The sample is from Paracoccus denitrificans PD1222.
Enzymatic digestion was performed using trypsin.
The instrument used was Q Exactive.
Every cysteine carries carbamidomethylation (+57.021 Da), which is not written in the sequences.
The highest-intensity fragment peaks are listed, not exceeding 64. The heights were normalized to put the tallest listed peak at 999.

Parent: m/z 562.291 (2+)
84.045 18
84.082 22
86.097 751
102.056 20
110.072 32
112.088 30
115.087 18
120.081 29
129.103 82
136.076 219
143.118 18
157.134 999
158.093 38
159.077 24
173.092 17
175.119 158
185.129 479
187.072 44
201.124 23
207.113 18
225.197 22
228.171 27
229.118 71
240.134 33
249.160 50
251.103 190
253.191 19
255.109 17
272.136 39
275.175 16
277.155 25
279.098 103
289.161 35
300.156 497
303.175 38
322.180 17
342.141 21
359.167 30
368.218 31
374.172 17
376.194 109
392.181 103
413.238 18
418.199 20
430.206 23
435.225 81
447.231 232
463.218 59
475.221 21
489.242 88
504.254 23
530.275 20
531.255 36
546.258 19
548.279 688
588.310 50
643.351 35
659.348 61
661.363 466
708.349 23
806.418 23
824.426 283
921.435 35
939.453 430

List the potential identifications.
ALDYLTASNR
Estimated confidence: very high, 99%

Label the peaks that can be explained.
175.119 = y1+ +R | 289.161 = y2+ +N | 376.194 = y3+ +S | 447.231 = y4+ +A | 548.279 = y5+ +T | 661.363 = y6+ +L | 824.426 = y7+ +Y | 939.453 = y8+ +D | 185.129 = b2+ +AL | 300.156 = b3+ +D | 463.218 = b4+ +Y | 158.093 = y1-NH3+ | 272.136 = y2-NH3+ | 359.167 = y3-NH3+ | 430.206 = y4-NH3+ | 531.255 = y5-NH3+ | 643.351 = y6-H2O+ | 322.180 = y6-H2O++ | 806.418 = y7-H2O+ | 921.435 = y8-H2O+ | 157.134 = a2+ | 435.225 = a4+ | 159.077 = internal AS | 173.092 = internal TA | 201.124 = internal LD-CO | 229.118 = internal LD | 249.160 = internal YL-CO | 251.103 = internal DY-CO | 277.155 = internal YL | 279.098 = internal DY | 392.181 = internal LDY | 86.097 = imm L/I | 112.088 = imm R-NH3 | 136.076 = imm Y

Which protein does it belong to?
Glutamate synthase (NADPH) small subunit (Pden_0490, A1AZA8), residues 262 to 271.

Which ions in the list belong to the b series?
b2, b3 and b4.

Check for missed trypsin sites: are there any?
Zero.